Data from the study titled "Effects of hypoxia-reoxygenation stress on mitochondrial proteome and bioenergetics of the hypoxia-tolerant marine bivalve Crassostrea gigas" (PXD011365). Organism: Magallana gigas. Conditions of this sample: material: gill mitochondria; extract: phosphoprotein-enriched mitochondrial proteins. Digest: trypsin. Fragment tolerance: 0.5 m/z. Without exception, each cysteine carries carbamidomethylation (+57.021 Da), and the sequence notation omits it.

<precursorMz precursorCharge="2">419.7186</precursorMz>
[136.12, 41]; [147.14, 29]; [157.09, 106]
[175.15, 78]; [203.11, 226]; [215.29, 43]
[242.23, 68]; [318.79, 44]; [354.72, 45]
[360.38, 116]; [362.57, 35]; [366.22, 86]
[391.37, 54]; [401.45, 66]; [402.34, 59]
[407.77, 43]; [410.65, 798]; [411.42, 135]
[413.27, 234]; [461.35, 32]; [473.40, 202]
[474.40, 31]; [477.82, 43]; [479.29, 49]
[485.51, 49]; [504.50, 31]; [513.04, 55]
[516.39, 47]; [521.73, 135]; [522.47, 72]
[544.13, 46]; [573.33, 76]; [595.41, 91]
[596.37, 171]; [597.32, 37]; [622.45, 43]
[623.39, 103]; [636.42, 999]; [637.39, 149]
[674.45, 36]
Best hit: SDYINVK
Posterior probability: 95%
Other possibilities: -
Mods: none
Elemental formula: C37H59N9O13
Monoisotopic mass: 837.4232 Da
Precursor mass error: -0.7 ppm
Matched intensity: 61%
Cleavages seen: 4 of 6
Neutral mass: 837.423 Da
Residues whose order the peaks leave open: S1-D2, N5-V6
Fragment assignments: imm Y (136.12) | y1 (147.14) | a2 (175.15) | b2 (203.11) | y5++ (318.79) | y3 (360.38) | b3 (366.22) | precursor-H2O++ (410.65) | b4-H2O (461.35) | y4 (473.40) | y4 iso1 (474.40) | b4 (479.29) | y5 (636.42) | y5 iso1 (637.39) | b6-H2O (674.45)